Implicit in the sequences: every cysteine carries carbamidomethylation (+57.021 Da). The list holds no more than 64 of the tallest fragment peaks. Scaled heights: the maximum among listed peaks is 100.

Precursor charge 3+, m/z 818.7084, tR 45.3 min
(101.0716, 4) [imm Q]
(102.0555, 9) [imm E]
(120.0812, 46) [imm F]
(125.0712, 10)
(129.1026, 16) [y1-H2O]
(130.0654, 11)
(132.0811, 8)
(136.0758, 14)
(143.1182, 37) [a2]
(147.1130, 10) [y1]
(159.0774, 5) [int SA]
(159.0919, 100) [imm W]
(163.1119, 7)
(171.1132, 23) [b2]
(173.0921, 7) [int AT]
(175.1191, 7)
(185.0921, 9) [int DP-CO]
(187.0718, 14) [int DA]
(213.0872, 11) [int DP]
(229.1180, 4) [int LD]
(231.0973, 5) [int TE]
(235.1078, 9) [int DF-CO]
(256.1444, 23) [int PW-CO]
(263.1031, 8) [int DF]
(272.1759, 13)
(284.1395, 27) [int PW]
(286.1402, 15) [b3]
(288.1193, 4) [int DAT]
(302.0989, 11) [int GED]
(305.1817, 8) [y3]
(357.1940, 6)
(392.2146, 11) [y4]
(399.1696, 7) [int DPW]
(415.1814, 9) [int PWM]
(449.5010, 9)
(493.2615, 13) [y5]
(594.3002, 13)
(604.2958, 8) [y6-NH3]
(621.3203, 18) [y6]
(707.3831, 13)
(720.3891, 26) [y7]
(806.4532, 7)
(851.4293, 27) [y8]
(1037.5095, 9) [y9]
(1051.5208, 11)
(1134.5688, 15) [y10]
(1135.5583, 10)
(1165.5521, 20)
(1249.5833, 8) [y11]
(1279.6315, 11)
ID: GLDATEAGEDFVDPWMVQTSSAK (99%)
Molecular formula: C106H160N26O39S
Calculated monoisotopic mass: 2453.1057 Da
Share of listed intensity explained: 77%
Backbone bonds with an ion: 12 of 22
Protein match: Tryptophan--tRNA ligase, cytoplasmic (WARS1, A0A9L0R368)
Protein positions: 69-91
Observed mass: 2453.103 Da
Residues whose order the peaks leave open: G1-L2, A4-V12, S21-A22

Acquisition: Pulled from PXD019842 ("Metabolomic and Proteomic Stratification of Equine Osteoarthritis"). Organism: Equus caballus. Recorded for this sample: material: synovial fluid; extract: native (no depletion). Digested with trypsin. The measurements were made on Q Exactive.